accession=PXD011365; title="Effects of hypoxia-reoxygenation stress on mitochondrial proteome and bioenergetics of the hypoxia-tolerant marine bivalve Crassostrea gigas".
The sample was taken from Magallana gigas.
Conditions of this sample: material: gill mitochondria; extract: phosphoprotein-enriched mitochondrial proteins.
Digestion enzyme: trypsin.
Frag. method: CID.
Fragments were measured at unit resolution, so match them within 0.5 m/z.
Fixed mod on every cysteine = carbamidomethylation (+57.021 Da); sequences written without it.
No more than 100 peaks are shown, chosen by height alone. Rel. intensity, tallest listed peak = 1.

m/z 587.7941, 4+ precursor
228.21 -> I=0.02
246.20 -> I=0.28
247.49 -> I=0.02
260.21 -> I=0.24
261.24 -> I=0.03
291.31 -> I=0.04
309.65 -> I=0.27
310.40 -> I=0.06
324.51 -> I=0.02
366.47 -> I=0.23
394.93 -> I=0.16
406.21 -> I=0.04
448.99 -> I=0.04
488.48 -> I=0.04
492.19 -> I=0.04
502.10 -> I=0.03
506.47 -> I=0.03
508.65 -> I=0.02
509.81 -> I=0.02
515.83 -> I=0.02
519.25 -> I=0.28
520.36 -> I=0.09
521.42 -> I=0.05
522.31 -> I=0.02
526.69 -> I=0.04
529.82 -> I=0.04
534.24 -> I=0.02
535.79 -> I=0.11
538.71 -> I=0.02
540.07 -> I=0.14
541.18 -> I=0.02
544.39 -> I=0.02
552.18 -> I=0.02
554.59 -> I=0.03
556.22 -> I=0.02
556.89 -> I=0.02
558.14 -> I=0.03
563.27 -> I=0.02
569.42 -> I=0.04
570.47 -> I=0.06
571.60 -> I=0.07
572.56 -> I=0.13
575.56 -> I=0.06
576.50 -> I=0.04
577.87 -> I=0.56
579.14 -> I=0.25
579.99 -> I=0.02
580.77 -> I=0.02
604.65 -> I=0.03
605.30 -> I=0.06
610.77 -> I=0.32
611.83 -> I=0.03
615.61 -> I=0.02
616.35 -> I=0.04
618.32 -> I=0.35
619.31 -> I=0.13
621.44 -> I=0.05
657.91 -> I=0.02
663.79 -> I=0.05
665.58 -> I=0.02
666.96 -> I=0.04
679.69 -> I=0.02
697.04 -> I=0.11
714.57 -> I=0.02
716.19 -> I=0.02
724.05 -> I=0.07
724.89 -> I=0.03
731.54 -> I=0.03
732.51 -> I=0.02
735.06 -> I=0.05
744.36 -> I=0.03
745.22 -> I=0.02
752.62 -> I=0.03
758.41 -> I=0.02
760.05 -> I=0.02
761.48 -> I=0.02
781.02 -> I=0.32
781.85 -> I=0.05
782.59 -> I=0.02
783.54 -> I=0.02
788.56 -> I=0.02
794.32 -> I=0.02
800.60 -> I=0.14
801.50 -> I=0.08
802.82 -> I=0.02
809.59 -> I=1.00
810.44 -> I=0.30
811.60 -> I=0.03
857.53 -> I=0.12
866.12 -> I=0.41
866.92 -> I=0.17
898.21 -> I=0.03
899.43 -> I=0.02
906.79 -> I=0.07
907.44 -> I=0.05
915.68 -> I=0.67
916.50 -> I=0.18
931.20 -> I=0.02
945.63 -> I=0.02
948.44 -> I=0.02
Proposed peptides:
  HGNPIVLGNNDDKETQQQVNK, probability 0.99
Formula: C97H158N32O36
Calculated monoisotopic mass: 2347.1516 Da
Explained intensity: 62%
Bond coverage: 9 of 20
Marked peaks:
* 616.35 = y5
* 744.36 = y6
* 666.96 = y11^2
* 781.02 = y13^2
* 809.59 = y14^2
* 540.07 = y14^3
* 866.12 = y15^2
* 577.87 = y15^3
* 915.68 = y16^2
* 610.77 = y16^3
* 406.21 = b4
* 519.25 = b5
* 260.21 = b5^2
* 618.32 = b6
* 309.65 = b6^2
* 731.54 = b7
* 366.47 = b7^2
* 394.93 = b8^2
* 535.79 = b15^3
* 697.04 = b19^3
* 800.60 = y14-H2O^2
* 520.36 = b5 iso1
* 619.31 = b6 iso1